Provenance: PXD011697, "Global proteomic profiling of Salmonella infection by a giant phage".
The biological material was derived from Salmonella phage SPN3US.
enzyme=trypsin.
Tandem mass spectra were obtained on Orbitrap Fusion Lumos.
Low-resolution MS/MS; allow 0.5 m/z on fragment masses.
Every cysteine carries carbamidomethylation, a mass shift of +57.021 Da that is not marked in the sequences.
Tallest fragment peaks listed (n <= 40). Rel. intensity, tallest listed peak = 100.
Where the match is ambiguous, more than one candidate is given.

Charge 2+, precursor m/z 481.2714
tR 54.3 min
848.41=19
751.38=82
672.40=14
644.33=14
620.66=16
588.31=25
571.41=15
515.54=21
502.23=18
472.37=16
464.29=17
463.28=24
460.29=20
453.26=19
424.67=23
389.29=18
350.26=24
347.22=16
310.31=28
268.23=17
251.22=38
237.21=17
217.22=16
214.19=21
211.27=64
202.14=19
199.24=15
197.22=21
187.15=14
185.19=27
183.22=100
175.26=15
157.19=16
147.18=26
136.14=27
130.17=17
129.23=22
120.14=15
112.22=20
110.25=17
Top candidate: none found
Neutral mass: 960.528 Da